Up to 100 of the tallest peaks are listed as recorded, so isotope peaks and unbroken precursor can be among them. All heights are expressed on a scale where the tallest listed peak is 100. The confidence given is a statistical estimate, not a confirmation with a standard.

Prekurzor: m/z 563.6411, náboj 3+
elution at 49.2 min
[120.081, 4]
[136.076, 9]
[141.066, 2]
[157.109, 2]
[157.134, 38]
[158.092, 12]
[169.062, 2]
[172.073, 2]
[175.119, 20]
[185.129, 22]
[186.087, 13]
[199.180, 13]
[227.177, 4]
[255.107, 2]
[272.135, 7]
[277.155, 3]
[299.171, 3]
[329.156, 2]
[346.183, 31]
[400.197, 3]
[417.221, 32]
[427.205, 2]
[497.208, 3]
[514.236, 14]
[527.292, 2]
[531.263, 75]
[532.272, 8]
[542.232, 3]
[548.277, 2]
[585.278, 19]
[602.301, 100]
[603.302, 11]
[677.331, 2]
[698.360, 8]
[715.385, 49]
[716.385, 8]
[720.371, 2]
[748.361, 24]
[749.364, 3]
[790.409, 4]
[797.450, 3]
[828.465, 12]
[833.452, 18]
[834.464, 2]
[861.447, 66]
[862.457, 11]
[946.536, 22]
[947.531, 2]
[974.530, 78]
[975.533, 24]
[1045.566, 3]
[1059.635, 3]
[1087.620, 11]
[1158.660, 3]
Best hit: LAEDRYLIIANAGNR
Match confidence: 0.99
PTMs: none
Elemental formula: C73H121N23O23
Calculated monoisotopic mass: 1687.9006 Da
Matched intensity: 94%
Bonds covered: 9 of 14
Precursor neutral mass: 1687.901 Da
Ions assigned: 175.119 y(1), 346.183 y(3), 417.221 y(4), 531.263 y(5), 602.301 y(6), 715.385 y(7), 828.465 y(8), 185.129 b(2), 748.361 b(6), 861.447 b(7), 974.530 b(8), 1087.620 b(9), 1158.660 b(10), 157.109 y(1)-18, 158.092 y(1)-17, 272.135 y(2)-17, 329.156 y(3)-17, 400.197 y(4)-17, 514.236 y(5)-17, 585.278 y(6)-17, 698.360 y(7)-17, 157.134 a(2), 720.371 a(6), 833.452 a(7), 946.536 a(8), 172.073 internal GN, 186.087 internal AN, 199.180 internal LI-28, 227.177 internal LI, 277.155 internal YL, 299.171 internal IAN, 136.076 immonium Y, 603.302 y(6)+i, 716.385 y(7)+i, 749.364 b(6)+i, 862.457 b(7)+i, 947.531 a(8)+i, 975.533 b(8)+i

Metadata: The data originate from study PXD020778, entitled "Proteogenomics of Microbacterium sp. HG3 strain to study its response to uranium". The sample analysed here came from Microbacterium sp. Sample conditions: strain: HG3. The peptides come from proteins digested with trypsin. Instrument of acquisition: Q Exactive HF.